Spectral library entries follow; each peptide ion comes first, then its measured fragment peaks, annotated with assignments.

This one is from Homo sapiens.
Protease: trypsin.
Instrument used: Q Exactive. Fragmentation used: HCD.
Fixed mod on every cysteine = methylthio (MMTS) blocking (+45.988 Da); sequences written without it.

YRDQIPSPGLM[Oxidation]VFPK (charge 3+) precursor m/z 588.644
[129.102,16] = y_1-H2O,
[130.086,5] = y_1-NH3,
[131.081,4],
[136.075,14] = Y immonium,
[147.112,14] = y_1,
[155.081,4],
[157.097,12],
[157.133,4],
[185.091,13],
[185.128,6],
[204.133,12],
[215.138,4],
[244.164,27] = y_2,
[268.135,4],
[268.164,8] = PGL internal,
[283.109,5],
[299.065,11],
[301.106,4],
[301.139,100],
[303.202,12],
[309.202,40],
[310.172,4],
[310.206,42],
[311.111,5],
[311.145,35],
[311.180,8],
[311.252,16],
[316.093,4],
[316.161,4],
[324.676,11],
[391.230,10] = y_3,
[413.266,4],
[415.200,13] = PGLM[Oxidation] internal,
[435.197,13] = b_3,
[452.750,55] = y_8 2+,
[514.268,10] = PGLM[Oxidation]V internal,
[516.291,17],
[535.263,14] = a_4,
[536.259,4],
[563.256,80] = b_4,
[597.340,5],
[633.338,4],
[637.336,9] = y_5,
[648.343,68] = a_5,
[660.306,10],
[661.336,14] = PGLM[Oxidation]VF internal,
[676.339,66] = b_5,
[691.374,4],
[743.439,5] = y_7-CH4SO,
[744.453,18],
[745.471,10],
[756.886,4],
[807.444,15] = y_7,
[832.427,15] = a_7,
[840.496,26] = y_8-CH4SO,
[842.414,11] = b_7-H2O,
[860.425,24] = b_7,
[892.431,13],
[904.492,41] = y_8,
[991.512,12],
[1001.509,5],
[1060.483,24],
[1088.570,11] = y_10,
[1089.591,4]
Posterior probability: 99%